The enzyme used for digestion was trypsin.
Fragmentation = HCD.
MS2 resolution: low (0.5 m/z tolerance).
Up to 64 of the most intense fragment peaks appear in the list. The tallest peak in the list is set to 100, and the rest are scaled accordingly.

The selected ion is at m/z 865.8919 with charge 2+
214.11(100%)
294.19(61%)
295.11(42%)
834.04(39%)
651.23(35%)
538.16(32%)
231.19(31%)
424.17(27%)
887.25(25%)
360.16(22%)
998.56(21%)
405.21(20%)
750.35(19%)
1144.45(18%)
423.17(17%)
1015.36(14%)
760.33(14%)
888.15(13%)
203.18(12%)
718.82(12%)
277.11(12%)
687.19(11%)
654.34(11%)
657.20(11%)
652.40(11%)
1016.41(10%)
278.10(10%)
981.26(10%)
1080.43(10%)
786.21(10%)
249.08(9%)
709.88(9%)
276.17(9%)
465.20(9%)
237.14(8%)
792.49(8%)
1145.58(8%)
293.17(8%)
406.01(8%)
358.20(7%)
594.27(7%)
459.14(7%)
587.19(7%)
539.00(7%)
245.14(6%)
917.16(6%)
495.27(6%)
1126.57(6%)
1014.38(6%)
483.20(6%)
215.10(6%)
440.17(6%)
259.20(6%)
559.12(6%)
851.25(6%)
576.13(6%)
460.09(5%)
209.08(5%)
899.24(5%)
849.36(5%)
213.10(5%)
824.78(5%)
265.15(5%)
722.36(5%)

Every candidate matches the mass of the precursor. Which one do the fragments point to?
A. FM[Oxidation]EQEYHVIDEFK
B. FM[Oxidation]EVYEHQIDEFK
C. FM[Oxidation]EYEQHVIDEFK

The answer is FM[Oxidation]EYEQHVIDEFK, option C. Matched b and y ions stand at 13 for A, 11 for B and 16 for C.

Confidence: very high
Fragment matches: y2 = 294.19 | y5 = 651.23 | y4 = 538.16 | b3 = 424.17 | y7 = 887.25 | y3-H2O = 405.21 | y6 = 750.35 | y9 = 1144.45 | y3 = 423.17 | y8 = 1015.36 | y7 isotope = 888.15 | y11 2+ = 718.82 | b2-H2O or y2-NH3 = 277.11 | y10 2+ = 654.34 | y5 isotope = 652.40 | y8 isotope = 1016.41 | b7 = 981.26 | b8 = 1080.43 | y2-H2O = 276.17 | y12 2+ = 792.49 | y9 isotope = 1145.58 | b4 = 587.19 | y4 isotope = 539.00 | y9-H2O = 1126.57 | a4 = 559.12